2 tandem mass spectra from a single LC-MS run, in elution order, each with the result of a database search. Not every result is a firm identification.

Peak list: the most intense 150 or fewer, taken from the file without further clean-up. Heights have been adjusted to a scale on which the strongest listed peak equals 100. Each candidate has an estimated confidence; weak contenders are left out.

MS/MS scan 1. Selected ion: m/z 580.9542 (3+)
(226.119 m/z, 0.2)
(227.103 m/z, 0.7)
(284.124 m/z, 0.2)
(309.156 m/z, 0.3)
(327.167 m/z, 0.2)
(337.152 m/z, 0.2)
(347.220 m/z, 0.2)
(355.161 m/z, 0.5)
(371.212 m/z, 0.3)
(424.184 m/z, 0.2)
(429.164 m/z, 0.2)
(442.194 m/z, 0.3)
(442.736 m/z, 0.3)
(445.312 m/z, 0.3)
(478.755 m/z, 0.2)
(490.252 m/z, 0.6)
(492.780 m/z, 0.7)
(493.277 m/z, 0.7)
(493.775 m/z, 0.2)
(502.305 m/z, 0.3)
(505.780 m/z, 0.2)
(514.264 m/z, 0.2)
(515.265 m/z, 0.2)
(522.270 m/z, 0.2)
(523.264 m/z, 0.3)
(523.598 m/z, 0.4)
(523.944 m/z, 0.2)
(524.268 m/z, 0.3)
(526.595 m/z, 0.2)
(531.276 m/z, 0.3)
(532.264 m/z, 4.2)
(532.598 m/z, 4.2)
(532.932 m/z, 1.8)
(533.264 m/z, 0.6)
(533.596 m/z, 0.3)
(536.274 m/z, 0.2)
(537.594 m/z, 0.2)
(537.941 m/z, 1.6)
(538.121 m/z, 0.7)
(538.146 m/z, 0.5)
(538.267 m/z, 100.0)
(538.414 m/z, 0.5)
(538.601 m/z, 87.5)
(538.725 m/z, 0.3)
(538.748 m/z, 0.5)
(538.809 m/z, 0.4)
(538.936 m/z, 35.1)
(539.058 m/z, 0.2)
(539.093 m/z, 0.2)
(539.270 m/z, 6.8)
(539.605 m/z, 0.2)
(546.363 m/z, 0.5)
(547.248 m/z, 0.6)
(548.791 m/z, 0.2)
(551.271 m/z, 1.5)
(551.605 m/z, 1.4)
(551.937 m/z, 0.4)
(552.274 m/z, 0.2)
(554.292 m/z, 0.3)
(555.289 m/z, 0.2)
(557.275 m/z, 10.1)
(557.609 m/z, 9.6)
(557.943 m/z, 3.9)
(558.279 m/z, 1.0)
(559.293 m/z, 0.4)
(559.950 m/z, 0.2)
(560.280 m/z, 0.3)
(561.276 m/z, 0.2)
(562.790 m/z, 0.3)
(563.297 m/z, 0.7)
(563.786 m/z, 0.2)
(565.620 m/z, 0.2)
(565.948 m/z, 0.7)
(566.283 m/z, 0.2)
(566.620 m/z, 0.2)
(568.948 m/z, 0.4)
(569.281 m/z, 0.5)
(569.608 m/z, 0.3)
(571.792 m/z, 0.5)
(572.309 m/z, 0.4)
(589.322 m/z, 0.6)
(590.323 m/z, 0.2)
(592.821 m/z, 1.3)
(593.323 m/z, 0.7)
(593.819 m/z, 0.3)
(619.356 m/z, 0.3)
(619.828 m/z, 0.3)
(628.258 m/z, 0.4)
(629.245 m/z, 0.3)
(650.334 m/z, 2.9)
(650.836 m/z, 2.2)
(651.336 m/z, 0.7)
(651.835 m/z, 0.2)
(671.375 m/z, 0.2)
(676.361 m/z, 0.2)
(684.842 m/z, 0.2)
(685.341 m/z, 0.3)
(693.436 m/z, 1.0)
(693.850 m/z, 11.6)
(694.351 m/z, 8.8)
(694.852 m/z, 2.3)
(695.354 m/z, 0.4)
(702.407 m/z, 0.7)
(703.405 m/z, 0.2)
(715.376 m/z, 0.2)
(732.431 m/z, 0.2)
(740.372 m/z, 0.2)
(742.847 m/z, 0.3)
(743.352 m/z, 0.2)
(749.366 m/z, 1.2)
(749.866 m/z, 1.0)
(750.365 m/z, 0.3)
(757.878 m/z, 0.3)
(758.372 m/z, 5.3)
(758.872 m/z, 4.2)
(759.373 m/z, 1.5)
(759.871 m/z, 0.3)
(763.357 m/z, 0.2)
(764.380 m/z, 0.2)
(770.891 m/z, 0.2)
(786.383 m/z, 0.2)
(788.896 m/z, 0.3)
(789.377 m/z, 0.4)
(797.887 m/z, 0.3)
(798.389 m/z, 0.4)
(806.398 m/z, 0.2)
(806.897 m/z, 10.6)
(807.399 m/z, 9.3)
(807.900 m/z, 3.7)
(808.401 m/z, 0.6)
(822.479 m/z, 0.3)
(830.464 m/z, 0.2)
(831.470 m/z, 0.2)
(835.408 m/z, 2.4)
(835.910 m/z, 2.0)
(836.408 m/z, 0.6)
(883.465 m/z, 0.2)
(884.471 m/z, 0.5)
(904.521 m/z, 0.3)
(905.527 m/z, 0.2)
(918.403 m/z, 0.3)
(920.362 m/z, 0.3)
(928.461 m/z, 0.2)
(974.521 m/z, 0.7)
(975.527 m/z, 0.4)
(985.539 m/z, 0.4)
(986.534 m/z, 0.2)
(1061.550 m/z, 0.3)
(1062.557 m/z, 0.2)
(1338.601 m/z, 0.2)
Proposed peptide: AGPESDAQYQ(deam)FTGIKK (40%) or AGPESDAQ(deam)YQFTGIKK (40%)
Positional isomers that this scan does not fully resolve.
From protein: ATP synthase F(0) complex subunit k, mitochondrial (ATP5MK, Q96IX5)
Organism: Homo sapiens
Fragment assignments (first sequence): 226.119 is b3; 284.124 is int(GPE); 327.167 is a4; 337.152 is b4-H2O; 347.220 is y6^2; 355.161 is b4; 424.184 is b5-H2O; 429.164 is int(PESD); 442.194 is b5; 445.312 is y4; 538.267 is y14^3; 538.601 is y14^3 isotope; 546.363 is y5; 548.791 is y9-NH3^2; 557.275 is y15^3; 557.609 is y15^3 isotope; 557.943 is y15^3 2nd isotope; 558.279 is y15^3 3rd isotope; 592.821 is y10^2; 593.323 is y10^2 isotope; 628.258 is b7; 650.334 is y11^2; 650.836 is y11^2 isotope; 651.336 is y11^2 2nd isotope; 651.835 is y11^2 3rd isotope; 684.842 is y12-H2O^2; 685.341 is y12-NH3^2; 693.436 is y6; 693.850 is y12^2; 694.351 is y12^2 isotope; 694.852 is y12^2 2nd isotope; 695.354 is y12^2 3rd isotope; 749.366 is y13-H2O^2; 749.866 is y13-H2O^2 isotope; 750.365 is y13-H2O^2 2nd isotope; 758.372 is y13^2; 758.872 is y13^2 isotope; 759.373 is y13^2 2nd isotope; 759.871 is y13^2 3rd isotope; 798.389 is y14-NH3^2; 806.897 is y14^2; 807.399 is y14^2 isotope; 807.900 is y14^2 2nd isotope; 808.401 is y14^2 3rd isotope; 822.479 is y7; 835.408 is y15^2; 835.910 is y15^2 isotope; 836.408 is y15^2 2nd isotope; 985.539 is y8; 986.534 is y8 isotope

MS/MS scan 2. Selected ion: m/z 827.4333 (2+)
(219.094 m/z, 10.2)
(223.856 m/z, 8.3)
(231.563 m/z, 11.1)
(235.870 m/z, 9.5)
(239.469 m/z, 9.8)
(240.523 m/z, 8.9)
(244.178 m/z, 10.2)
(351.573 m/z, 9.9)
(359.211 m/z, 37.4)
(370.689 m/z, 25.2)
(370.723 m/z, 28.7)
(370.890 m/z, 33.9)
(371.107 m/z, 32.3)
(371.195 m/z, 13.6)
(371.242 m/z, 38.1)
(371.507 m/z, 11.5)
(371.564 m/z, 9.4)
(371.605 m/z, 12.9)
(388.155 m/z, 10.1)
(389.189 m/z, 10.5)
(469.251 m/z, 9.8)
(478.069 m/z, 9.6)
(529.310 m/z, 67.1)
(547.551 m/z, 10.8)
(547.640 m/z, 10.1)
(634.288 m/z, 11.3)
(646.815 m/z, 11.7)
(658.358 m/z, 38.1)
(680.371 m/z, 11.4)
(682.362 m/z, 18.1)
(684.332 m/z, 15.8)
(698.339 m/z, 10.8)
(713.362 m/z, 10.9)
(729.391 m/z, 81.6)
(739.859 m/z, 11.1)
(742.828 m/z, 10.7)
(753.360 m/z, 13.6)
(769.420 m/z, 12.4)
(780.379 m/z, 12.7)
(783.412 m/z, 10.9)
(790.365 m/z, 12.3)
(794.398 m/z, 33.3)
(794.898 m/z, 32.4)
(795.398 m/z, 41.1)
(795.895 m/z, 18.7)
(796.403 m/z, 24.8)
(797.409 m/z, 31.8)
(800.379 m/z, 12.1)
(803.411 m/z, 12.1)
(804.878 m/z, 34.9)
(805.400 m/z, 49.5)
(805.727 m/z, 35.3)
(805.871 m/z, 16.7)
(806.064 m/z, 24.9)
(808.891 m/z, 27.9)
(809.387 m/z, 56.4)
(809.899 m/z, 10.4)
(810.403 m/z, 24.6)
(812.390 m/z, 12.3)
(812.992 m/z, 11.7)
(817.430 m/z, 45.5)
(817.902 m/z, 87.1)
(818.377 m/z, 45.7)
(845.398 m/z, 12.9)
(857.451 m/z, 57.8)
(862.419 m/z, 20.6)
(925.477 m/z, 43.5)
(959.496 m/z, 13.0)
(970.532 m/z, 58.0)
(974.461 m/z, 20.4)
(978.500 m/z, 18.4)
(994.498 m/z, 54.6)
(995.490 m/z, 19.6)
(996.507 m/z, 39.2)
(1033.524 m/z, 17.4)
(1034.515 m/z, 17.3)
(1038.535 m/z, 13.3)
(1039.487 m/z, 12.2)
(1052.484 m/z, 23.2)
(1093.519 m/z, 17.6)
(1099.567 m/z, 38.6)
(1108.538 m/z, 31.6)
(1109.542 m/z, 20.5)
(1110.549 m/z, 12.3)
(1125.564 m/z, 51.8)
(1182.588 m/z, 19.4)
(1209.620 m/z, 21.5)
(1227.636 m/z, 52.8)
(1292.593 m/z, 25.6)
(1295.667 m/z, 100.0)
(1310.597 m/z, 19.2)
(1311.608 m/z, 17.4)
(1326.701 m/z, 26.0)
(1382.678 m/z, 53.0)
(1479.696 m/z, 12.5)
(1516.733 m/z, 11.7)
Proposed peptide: GQAAVQQ(deam)LQAEGLSPR (90%) or GQAAVQ(deam)QLQAEGLSPR (5%)
Positional isomers that this scan does not fully resolve.
Mods: deamidation on Q7
Elemental formula: C69H116N22O25
Fragment assignments (first sequence): 359.211 is y3; 371.195 is int(QQ(deam)L); 529.310 is y5; 658.358 is y6; 684.332 is b7; 729.391 is y7; 769.420 is a8; 780.379 is b8-NH3; 797.409 is b8; 857.451 is y8; 925.477 is b9; 970.532 is y9; 978.500 is b10-H2O; 996.507 is b10; 1099.567 is y10; 1108.538 is b11-NH3; 1109.542 is b11-NH3 isotope; 1110.549 is b11-NH3 2nd isotope; 1125.564 is b11; 1182.588 is b12; 1209.620 is y11-H2O; 1227.636 is y11; 1295.667 is b13; 1326.701 is y12; 1382.678 is b14

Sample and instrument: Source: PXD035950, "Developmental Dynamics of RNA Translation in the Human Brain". The sample comes from Homo sapiens. The sample: material: cerebral cortex; time: adult. The proteins had been digested by trypsin. How were the spectra acquired? On LTQ Orbitrap Velos, using CID.